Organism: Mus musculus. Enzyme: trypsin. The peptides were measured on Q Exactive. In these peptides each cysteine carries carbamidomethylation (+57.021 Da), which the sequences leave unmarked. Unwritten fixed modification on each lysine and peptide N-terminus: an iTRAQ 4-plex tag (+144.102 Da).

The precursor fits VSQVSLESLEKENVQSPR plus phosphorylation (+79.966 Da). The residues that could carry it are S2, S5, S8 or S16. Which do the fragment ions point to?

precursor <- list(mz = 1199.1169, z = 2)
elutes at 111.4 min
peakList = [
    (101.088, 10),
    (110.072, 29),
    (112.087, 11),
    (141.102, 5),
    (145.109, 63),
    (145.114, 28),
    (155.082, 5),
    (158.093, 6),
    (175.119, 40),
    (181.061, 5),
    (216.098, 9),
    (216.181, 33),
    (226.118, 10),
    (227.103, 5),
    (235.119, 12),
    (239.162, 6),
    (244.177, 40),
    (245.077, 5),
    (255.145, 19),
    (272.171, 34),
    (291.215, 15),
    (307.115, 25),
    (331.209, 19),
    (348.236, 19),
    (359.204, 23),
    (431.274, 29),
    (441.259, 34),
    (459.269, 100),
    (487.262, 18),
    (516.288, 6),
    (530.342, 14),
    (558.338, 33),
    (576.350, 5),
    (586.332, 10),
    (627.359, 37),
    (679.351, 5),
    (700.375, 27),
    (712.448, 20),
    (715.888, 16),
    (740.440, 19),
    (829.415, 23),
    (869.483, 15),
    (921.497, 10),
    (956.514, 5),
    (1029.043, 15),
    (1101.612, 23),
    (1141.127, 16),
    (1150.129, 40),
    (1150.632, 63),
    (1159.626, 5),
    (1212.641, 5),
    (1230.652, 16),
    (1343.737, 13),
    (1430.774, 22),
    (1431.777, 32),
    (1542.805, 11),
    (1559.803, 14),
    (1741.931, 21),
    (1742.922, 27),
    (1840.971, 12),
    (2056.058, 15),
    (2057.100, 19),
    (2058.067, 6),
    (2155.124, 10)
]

The modified residue is S5: VSQVS[Phospho]LESLEKENVQSPR. b2 at 331.209, b3 at 459.269 and b4 at 558.338 can be explained by S5 but not by S2. Compatible with y11++ at 715.888, y11 at 1430.774 and y12 at 1559.803: S5. Not compatible: S8. Ion evidence (y6 at 700.375, y7 at 829.415 and y8 at 1101.612) fits S5, not S16.

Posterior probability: 0.99
Fragment annotation: b3 at 459.269 | precursor-H3PO4++ M+1 at 1150.632 | whole tag at 145.109 | precursor-H3PO4++ at 1150.129 | y1 at 175.119 | b1 at 244.177 | b5-H3PO4 at 627.359 | b3-H2O at 441.259 | y2 at 272.171 | a1 at 216.181 | b4 at 558.338 | y11 M+1 at 1431.777 | a3 at 431.274 | y6 at 700.375 | y14-H3PO4 M+1 at 1742.922 | y8 at 1101.612 | y7 at 829.415 | y3 at 359.204 | y11 at 1430.774 | y14-H3PO4 at 1741.931 | b6-H3PO4 at 740.440 | b2 at 331.209 | y2-NH3 at 255.145 | y4 at 487.262 | y9 at 1230.652 | y11++ at 715.888 | b7-H3PO4 at 869.483 | y17-H3PO4 at 2056.058 | y12 at 1559.803 | a4 at 530.342 | y10 at 1343.737 | y15-H3PO4 at 1840.971 | y12-NH3 at 1542.805 | R-NH3 immonium at 112.087 | y5 at 586.332 | int. SQ at 216.098 | int. KEN at 516.288 | y1-NH3 at 158.093 | b8-H3PO4 at 956.514 | y9-H2O at 1212.641